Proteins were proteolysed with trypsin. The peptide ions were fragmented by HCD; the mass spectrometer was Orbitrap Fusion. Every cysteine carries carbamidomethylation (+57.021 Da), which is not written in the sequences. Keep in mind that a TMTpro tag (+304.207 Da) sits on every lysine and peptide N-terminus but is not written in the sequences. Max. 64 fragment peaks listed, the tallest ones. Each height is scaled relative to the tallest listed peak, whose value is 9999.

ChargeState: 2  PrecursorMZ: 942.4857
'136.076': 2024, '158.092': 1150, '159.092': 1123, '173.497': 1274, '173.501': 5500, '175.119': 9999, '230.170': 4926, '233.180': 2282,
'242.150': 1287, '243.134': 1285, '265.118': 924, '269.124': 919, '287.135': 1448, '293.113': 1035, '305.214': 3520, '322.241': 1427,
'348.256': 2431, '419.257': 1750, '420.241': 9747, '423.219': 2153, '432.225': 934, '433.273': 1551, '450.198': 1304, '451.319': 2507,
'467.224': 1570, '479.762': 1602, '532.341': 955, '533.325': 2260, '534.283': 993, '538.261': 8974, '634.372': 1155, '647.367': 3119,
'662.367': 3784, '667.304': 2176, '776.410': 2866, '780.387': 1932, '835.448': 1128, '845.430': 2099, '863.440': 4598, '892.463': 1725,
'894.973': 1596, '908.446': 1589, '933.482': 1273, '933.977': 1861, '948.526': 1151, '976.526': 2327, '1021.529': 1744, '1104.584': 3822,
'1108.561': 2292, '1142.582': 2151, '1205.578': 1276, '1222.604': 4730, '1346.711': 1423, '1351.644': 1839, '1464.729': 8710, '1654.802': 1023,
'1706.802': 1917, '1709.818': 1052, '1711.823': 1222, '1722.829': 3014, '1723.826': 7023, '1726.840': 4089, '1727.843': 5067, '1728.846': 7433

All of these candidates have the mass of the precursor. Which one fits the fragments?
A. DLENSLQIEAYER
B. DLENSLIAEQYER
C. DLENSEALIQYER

A
b and y ions matched: 19 for A, 14 for B and 12 for C.

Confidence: high
Fragment ions:
175.12  y1
420.24  b1
538.26  y4
1464.73  y12
1222.60  y10
863.44  b5
1104.58  b7
662.37  b3
305.21  cleaved tag
776.41  b4
976.53  b6
1108.56  y9
533.33  b2
667.30  y5
845.43  b5-H2O
136.08  immonium Y
780.39  y6
933.98  parent-NH3++
1351.64  y11
1021.53  y8
908.45  y7
467.22  y3
287.14  y2-NH3
1346.71  b9
450.20  y3-NH3
242.15  int LQ
243.13  int LE
1205.58  y10-NH3
933.48  parent-H2O++
634.37  a3
948.53  a6
158.09  y1-NH3
835.45  a5
293.11  int YE
265.12  int YE-CO